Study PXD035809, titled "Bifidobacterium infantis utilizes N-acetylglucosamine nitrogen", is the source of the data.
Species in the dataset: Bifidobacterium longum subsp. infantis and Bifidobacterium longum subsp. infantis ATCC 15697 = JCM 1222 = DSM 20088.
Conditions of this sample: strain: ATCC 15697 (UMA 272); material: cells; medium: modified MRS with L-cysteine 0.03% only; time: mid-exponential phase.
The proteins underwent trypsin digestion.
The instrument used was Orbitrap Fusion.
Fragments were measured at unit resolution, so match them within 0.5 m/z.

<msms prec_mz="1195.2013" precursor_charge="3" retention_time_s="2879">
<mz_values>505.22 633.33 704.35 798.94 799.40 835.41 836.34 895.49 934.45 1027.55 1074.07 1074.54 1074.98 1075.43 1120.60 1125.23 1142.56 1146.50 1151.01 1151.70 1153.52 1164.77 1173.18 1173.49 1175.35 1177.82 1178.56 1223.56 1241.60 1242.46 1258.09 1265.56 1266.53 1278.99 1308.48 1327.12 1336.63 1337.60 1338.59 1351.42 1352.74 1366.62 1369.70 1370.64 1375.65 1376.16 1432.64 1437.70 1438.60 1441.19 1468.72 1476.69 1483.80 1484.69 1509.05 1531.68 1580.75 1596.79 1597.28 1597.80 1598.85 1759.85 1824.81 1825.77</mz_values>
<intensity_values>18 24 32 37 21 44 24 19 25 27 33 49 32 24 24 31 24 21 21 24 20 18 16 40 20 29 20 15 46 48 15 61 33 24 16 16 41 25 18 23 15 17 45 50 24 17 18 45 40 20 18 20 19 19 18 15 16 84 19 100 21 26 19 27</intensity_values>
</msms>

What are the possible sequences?
LIDNLDDLDDVQNIYSNWTASDEVMAQLDEE (high)

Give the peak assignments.
y4 505.22; y5 633.33; y6 704.35; b14^2 798.94; b7 799.40; y7 835.41; y7 13C 836.34; b8-NH3 895.49; y8 934.45; b9 1027.55; b18^2 1074.07; b10 1142.56; y10 1178.56; b11-H2O 1223.56; b11 1241.60; y11 1265.56; y11 13C 1266.53; y12 1336.63; y12 13C 1337.60; b12-NH3 1352.74; b12 1369.70; y13 1437.70; y13 13C 1438.60; b13 1483.80; b13 13C 1484.69; b14 or b28^2 1596.79; b15 1759.85; y16 1824.81